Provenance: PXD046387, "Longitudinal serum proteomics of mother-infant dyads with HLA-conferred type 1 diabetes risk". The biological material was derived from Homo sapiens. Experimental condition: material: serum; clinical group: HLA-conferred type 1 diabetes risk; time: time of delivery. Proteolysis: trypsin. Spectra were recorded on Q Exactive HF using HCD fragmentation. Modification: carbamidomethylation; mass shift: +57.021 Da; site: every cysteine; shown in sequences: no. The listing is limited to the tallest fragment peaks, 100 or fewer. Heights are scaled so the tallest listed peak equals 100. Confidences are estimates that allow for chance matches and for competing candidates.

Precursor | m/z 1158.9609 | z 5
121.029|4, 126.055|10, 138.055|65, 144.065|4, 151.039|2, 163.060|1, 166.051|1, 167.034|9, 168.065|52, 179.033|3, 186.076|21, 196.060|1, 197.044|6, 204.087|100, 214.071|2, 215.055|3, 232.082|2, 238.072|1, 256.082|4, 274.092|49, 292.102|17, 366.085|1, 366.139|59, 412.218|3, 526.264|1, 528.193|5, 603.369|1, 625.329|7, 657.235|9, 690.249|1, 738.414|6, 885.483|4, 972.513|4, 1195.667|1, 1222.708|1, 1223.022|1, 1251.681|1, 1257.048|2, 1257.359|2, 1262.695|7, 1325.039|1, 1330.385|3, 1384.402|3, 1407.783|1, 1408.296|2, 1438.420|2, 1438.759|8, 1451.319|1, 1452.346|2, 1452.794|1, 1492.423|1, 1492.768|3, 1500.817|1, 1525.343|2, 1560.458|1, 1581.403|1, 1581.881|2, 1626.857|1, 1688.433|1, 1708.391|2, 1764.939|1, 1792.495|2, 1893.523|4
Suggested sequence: APDKNVIFSPLSISTALAFLSLGAHNTTLTEILK with an N-glycan of about 2206 Da, composition not settled, taking the precursor as the M+2 isotope peak
How sure: 0.90
Next best: none found
Ion assignments:
mz,ion
204.09,ox HexNAc
138.06,ox HexNAc fragment
366.14,ox HexHexNAc
168.07,ox HexNAc-2H2O
274.09,ox NeuAc-H2O
186.08,ox HexNAc-H2O
292.10,ox NeuAc
657.24,ox HexHexNAcNeuAc
1438.76,Y4^3 M+1
1262.70,Y1^3
625.33,b6
738.41,b7
528.19,ox Hex2HexNAc
885.48,b8
972.51,b9
144.07,ox HexNAc fragment
1893.52,Y1^2
1492.77,Y5^3 M+1
412.22,b4
1330.39,Y2^3
1384.40,Y3^3
1438.42,Y4^3
603.37,y5
526.26,b5
1251.68,b12-H2O
1492.42,Y5^3